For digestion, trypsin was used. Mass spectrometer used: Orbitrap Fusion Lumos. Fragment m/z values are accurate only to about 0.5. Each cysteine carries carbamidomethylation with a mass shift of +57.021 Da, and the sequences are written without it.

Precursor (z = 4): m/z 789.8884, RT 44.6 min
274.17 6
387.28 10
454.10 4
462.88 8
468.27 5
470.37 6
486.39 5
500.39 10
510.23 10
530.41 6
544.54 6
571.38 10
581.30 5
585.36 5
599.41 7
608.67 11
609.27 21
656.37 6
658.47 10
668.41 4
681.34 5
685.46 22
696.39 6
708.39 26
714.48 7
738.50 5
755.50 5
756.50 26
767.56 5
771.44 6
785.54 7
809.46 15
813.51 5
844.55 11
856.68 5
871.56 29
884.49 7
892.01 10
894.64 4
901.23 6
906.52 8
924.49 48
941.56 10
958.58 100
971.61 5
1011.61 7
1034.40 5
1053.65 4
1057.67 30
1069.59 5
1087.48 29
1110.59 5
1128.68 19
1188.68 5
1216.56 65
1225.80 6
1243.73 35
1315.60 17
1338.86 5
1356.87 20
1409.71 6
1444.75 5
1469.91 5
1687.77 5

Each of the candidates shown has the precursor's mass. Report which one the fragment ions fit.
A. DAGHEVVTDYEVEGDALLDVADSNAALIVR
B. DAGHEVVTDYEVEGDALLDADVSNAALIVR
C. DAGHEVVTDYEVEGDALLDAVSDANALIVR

C

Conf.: 99%
Ions assigned: y2 274.17, y3 387.28, y4 500.39, y5 571.38, y6 685.46, y7 756.50, y8 871.56, y9 958.58, y10 1057.67, y11 1128.68, y12 1243.73, y13 1356.87, y14 1469.91, y15++ 771.44, b5 510.23, b6 609.27, b7 708.39, b8 809.46, b9 924.49, b9++ 462.88, b10 1087.48, b11 1216.56, b11++ 608.67, b12 1315.60, b12++ 658.47, b13 1444.75, b16 1687.77, b16++ 844.55, b17++ 901.23, y6-NH3 668.41, y7-H2O 738.50, y9-NH3 941.56, y11-H2O 1110.59, y13-H2O 1338.86, b9-H2O 906.52, b10-H2O 1069.59, b17-H2O++ 892.01, a6 581.30, p-H2O++++ 785.54